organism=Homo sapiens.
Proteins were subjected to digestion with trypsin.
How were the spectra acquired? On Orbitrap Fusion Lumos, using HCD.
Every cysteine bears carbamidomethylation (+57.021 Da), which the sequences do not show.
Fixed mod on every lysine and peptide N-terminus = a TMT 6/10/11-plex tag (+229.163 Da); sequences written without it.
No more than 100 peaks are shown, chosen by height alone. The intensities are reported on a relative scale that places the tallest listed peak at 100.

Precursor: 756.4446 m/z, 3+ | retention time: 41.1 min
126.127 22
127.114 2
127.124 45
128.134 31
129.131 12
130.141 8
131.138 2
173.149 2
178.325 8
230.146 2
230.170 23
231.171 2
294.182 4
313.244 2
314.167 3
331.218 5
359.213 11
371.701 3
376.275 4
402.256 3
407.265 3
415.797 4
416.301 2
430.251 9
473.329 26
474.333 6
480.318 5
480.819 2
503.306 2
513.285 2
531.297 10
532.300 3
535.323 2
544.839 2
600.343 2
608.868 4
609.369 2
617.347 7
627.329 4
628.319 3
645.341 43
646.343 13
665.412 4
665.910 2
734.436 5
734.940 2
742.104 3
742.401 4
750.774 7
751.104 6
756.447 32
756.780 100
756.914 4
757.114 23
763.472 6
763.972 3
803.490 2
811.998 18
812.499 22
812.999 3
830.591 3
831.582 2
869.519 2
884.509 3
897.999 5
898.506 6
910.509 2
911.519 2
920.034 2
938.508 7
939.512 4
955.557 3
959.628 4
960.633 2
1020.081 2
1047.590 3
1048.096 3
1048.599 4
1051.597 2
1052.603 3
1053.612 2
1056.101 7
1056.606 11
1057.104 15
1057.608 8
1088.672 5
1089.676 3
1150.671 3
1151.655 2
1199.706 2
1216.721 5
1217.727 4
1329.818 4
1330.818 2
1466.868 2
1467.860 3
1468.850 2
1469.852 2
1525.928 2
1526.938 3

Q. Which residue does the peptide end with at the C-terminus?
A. Lysine, K.

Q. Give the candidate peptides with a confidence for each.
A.
* EATNPPVIQEEKPK (99%)

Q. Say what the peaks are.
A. 127.124: tag reporter, 645.341: b4, 756.447: precursor+++, 128.134: tag reporter, 473.329: y2, 230.170: tag ion, 812.499: y10++ isotope, 126.127: tag reporter, 811.998: y10++, 646.343: b4 isotope, 129.131: tag reporter, 359.213: b1, 531.297: b3, 430.251: b2, 130.141: tag reporter, 617.347: a4, 750.774: precursor-NH3+++, 938.508: b7, 763.472: y9++, 751.104: precursor-NH3+++ isotope, 474.333: y2 isotope, 898.506: b12++ isotope, 1216.721: y6, 331.218: a1, 480.318: y4++, 897.999: b12++, 1088.672: y5, 376.275: y1, 294.182: int PPV, 665.412: y7++, 1217.727: y6 isotope, 627.329: b4-H2O, 742.401: b5, 939.512: b7 isotope, 415.797: y3++, 959.628: y4, 1329.818: y7, 608.868: y6++, 830.591: y3, 812.999: y10++ 2nd isotope, 1526.938: y9 isotope, 763.972: y9++ isotope, 1089.676: y5 isotope, 407.265: int PPVI, 532.300: b3 isotope, 628.319: b4-NH3, 1052.603: b8 isotope, 402.256: a2, 416.301: y3++ isotope, 513.285: b3-H2O, 1051.597: b8, 609.369: y6++ isotope, 480.819: y4++ isotope, 1330.818: y7 isotope, 503.306: a3, 665.910: y7++ isotope, 1053.612: b8 2nd isotope, 803.490: y10-NH3++, 960.633: y4 isotope, 544.839: y5++, 1525.928: y9, 535.323: int PPVIQ, 231.171: tag ion isotope, 1199.706: y6-NH3, 131.138: tag reporter

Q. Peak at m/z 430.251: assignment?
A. Assignment for m/z 430.251: b2, i.e. the first 2 residues (EA), charge 1+.

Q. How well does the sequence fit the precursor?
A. Theoretical m/z = 756.4453, thus error = -1.0 ppm.